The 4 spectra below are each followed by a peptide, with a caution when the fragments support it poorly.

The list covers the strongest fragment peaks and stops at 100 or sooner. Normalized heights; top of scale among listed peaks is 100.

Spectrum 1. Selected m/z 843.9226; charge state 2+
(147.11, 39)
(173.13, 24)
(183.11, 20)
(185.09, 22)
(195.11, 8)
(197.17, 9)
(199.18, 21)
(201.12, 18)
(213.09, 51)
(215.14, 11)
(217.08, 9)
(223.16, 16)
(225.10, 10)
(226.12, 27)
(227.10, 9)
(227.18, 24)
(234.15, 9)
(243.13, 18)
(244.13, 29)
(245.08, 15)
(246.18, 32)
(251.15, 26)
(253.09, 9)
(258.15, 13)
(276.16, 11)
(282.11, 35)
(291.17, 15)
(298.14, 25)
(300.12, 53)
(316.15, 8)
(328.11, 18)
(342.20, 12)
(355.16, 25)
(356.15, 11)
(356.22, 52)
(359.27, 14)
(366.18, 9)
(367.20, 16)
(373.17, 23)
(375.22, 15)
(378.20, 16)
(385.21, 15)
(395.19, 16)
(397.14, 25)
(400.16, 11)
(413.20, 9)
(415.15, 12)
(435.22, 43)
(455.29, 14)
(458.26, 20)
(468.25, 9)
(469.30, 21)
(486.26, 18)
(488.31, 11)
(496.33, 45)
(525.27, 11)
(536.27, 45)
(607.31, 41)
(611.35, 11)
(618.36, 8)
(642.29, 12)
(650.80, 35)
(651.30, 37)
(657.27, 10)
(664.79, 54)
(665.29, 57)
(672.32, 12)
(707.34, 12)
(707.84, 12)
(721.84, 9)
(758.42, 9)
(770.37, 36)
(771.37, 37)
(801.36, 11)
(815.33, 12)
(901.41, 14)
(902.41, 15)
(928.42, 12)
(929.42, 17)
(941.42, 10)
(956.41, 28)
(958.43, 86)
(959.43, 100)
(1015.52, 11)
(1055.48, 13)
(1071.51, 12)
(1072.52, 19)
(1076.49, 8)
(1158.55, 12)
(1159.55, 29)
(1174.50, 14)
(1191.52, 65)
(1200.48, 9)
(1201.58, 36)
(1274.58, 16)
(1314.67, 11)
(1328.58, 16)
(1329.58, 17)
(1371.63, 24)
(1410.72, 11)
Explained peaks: 1191.52 (b10); 665.29 (b11++ iso1); 664.79 (b11++); 496.33 (y4); 147.11 (y1); 1201.58 (y10); 246.18 (y2); 244.13 (b2); 226.12 (b2-H2O); 355.16 (b3-H2O); 373.17 (b3); 458.26 (a4); 486.26 (b4); 1329.58 (b11 iso1); 929.42 (b8); 1328.58 (b11); 359.27 (y3); 1174.50 (b10-NH3); 672.32 (b6); 400.16 (internal-FDH); 525.27 (b5-H2O); 356.15 (b3-NH3); 611.35 (y5); 1015.52 (y8); 801.36 (b7); 1314.67 (y11); 758.42 (y6); 366.18 (internal-DHI); 227.10 (b2-NH3); 468.25 (b4-H2O); 1076.49 (b9)
Peptide call: KDELGEEQFDHIVK (low, 50%); else KDEIGEEQFDHIVK (low, 50%)
The I/L forms fit the peaks equally well.
Observed mass: 1685.831 Da
Likely co-fragmented peptide: VTDPDSIGMYATGSGSK, charge 2, m/z 843.39; its peaks: 201.12 (b2); 234.15 (y2); 291.17 (y3); 316.15 (b3); 378.20 (y4); 413.20 (b4); 435.22 (y5); 536.27 (y6); 607.31 (y7); 770.37 (y8); 901.41 (y9); 958.43 (y10); 1071.51 (y11); 1158.55 (y12)

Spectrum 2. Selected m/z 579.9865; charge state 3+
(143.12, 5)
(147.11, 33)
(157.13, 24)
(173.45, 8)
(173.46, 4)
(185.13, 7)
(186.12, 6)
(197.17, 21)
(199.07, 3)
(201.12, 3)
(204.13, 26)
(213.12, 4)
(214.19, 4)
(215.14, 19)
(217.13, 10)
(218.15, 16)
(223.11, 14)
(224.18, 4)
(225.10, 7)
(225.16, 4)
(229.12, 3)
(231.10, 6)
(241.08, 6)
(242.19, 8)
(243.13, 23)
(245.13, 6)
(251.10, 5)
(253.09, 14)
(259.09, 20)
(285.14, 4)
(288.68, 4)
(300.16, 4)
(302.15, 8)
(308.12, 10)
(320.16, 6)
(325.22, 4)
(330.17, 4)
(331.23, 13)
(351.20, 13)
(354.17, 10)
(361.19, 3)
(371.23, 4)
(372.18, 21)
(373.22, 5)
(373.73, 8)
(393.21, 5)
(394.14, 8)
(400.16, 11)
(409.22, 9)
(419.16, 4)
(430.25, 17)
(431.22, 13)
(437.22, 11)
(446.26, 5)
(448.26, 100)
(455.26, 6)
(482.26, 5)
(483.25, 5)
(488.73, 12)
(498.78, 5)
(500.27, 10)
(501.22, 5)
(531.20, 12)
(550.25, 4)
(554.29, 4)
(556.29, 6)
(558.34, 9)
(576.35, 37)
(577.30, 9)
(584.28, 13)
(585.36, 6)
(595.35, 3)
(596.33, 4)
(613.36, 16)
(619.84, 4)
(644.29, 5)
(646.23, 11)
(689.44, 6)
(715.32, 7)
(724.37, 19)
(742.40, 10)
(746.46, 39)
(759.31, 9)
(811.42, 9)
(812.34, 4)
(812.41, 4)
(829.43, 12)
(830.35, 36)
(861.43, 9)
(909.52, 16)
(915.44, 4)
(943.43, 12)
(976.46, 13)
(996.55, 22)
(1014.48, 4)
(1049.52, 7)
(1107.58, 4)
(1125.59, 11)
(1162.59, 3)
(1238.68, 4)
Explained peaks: 448.26 (y4); 746.46 (y7); 576.35 (y5); 147.11 (y1); 204.13 (y2); 243.13 (internal-IE); 996.55 (y9); 372.18 (internal-IEE); 259.09 (internal-EE); 215.14 (internal-IE-CO); 430.25 (y4-H2O); 909.52 (y8); 613.36 (b5); 223.11 (internal-SY-CO); 351.20 (y3); 829.43 (b7); 1125.59 (y10); 742.40 (b6); 308.12 (internal-SYG); 354.17 (internal-IEE-H2O); 217.13 (internal-PF-CO); 500.27 (b4); 811.42 (b7-H2O); 302.15 (internal-PFG); 373.73 (y7++); 242.19 (b2); 1049.52 (b9); 245.13 (internal-PF); 689.44 (y6); 455.26 (y8++); 241.08 (internal-EE-H2O); 585.36 (a5); 231.10 (internal-EE-CO); 186.12 (y2-H2O); 498.78 (y9++); 373.22 (internal-KPF); 251.10 (internal-SY); 501.22 (internal-EELE); 483.25 (b4-NH3); 482.26 (b4-H2O); 214.19 (a2); 596.33 (b5-NH3); 330.17 (internal-LES); 554.29 (y10-H2O++); 371.23 (b3); 1238.68 (y11); 288.68 (y5++); 1107.58 (y10-H2O); 619.84 (y11++); 224.18 (b2-H2O); 225.16 (b2-NH3); 1162.59 (b10); 595.35 (b5-H2O)
Peptide call: KIEELESYGIKPFGK (high, 99%)
Modified residues: none; Bonds covered: 13 of 14; Source protein: Lysine--tRNA ligase (lysS, Q8RG52); Observed mass: 1736.938 Da
Likely co-fragmented peptide: ALDHFMDLAK, charge 2, m/z 580.79; its peaks: 185.13 (b2); 218.15 (y2); 300.16 (b3); 331.23 (y3); 437.22 (b4); 446.26 (y4); 577.30 (y5); 584.28 (b5); 715.32 (b6); 724.37 (y6); 830.35 (b7); 861.43 (y7); 943.43 (b8); 976.46 (y8); 1014.48 (b9)

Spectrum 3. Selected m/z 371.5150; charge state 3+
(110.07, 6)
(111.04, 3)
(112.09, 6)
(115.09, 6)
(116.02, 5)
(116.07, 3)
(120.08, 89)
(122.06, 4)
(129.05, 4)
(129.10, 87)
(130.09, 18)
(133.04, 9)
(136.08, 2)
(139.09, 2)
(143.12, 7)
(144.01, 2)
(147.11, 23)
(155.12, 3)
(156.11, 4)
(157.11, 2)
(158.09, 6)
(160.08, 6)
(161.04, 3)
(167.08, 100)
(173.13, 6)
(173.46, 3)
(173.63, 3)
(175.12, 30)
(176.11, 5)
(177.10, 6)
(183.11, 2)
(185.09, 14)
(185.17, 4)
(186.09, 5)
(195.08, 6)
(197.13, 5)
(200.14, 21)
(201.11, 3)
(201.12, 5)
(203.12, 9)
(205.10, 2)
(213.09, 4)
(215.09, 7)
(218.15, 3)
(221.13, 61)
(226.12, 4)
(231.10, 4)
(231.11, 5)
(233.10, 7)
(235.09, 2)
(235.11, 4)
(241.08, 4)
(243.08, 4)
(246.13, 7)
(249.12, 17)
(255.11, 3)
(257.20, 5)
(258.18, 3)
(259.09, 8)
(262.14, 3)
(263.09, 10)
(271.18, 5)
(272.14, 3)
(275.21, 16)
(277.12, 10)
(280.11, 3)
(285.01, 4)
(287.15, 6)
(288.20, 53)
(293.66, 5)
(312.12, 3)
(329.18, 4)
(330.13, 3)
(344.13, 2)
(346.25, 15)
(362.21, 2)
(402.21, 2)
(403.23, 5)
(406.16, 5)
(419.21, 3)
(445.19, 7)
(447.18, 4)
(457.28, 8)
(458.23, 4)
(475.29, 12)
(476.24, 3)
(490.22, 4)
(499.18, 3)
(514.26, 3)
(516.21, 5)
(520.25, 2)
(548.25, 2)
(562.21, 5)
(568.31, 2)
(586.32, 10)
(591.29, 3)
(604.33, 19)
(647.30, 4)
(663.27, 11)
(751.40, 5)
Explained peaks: 120.08 (immonium F); 129.10 (y1-H2O); 147.11 (y1); 604.33 (y5); 130.09 (y1-NH3); 275.21 (y2); 346.25 (y3); 475.29 (y4); 586.32 (y5-H2O); 457.28 (y4-H2O); 233.10 (a2); 751.40 (y6); 293.66 (y5-H2O++); 406.16 (internal-FEE); 257.20 (y2-H2O); 329.18 (internal-EAK); 458.23 (internal-EEAK); 243.08 (b2-H2O); 312.12 (internal-EEA-H2O); 330.13 (internal-EEA); 258.18 (y2-NH3); 173.63 (y3++); 344.13 (b3-H2O)
Peptide call: EMTFEEAKK (high, 99%)
Modified residues: none; Bonds covered: 6 of 8; Source protein: Lysine--tRNA ligase (lysS, Q8RG52); Observed mass: 1111.523 Da

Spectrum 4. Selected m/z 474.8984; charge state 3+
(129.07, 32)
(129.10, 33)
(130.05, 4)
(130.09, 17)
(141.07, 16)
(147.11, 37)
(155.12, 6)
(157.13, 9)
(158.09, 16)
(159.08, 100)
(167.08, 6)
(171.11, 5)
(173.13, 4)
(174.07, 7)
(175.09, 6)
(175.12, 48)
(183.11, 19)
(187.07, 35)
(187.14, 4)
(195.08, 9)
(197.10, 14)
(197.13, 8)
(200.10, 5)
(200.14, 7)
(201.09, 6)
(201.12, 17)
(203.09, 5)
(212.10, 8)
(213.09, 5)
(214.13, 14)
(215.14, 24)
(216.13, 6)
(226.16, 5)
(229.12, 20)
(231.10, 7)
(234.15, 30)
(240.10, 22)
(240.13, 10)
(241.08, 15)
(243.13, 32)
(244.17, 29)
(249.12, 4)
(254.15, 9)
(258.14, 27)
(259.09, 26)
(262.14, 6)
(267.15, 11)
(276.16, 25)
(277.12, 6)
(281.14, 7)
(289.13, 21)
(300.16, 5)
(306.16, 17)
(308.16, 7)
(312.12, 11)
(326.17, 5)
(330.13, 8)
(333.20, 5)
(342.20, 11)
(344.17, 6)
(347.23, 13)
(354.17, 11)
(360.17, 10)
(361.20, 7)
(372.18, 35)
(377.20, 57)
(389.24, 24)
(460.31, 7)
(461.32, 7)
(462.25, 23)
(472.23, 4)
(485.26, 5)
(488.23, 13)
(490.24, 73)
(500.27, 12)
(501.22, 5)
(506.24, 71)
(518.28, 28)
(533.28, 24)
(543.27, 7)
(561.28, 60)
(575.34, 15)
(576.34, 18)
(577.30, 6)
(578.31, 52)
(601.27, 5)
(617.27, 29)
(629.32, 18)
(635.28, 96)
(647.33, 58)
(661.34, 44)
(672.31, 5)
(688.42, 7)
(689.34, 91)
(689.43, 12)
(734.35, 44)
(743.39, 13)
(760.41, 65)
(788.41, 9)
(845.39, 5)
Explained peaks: 635.28 (y5); 689.34 (b6); 490.24 (b4); 506.24 (y4); 760.41 (a7); 561.28 (b5); 377.20 (y3); 175.12 (y1); 661.34 (a6); 734.35 (y6); 617.27 (y5-H2O); 533.28 (a5); 462.25 (a4); 289.13 (y2-NH3); 306.16 (y2); 158.09 (y1-NH3); 197.10 (b2-NH3); 214.13 (b2); 488.23 (y4-H2O); 312.12 (internal-EEA-H2O); 360.17 (y3-NH3); 788.41 (b7); 330.13 (internal-EEA); 361.20 (b3); 543.27 (b5-H2O); 281.14 (b5++); 344.17 (b3-NH3); 845.39 (y7-NH3); 333.20 (a3); 672.31 (b6-NH3); 472.23 (b4-H2O)
Peptide call: GRFEAQVEEAMR (high, 99%)
Modified residues: none; Bonds covered: 10 of 11; Source protein: Lysine--tRNA ligase (lysS, Q8RG52); Observed mass: 1421.673 Da

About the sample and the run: The sample comes from Fusobacterium nucleatum subsp. nucleatum ATCC 23726. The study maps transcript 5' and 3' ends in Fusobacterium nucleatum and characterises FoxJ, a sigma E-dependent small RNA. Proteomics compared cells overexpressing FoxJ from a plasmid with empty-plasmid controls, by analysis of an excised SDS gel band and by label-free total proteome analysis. Peptides were generated by digestion with trypsin. Measured on Orbitrap Fusion (HCD).